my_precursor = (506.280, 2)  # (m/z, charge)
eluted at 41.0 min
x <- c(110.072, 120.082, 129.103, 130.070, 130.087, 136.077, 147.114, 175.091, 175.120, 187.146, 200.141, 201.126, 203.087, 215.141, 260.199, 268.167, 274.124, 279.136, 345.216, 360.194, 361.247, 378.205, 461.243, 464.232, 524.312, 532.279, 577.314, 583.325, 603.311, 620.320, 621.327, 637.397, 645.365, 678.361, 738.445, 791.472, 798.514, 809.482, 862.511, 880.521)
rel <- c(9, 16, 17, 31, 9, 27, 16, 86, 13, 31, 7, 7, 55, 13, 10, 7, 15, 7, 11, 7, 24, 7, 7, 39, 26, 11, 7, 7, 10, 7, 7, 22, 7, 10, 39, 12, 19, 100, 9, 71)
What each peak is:
129.103	y1-H2O
130.087	y1-NH3
136.077	immonium Y
147.114	y1
175.091	a2
187.146	internal TL-CO
203.087	b2
215.141	internal TL
260.199	y2
274.124	b3
360.194	internal TLY-H2O
361.247	y3
378.205	internal TLY
524.312	y4
637.397	y5
738.445	y6
791.472	y7-H2O
809.482	y7
862.511	y8-H2O
880.521	y8
Likeliest peptide: MAATLYTIK (99%)
Calculated monoisotopic mass: 1010.5471 Da
Organism: Homo sapiens

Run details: Taxonomy: Homo sapiens. MS2 fragmentation method: HCD.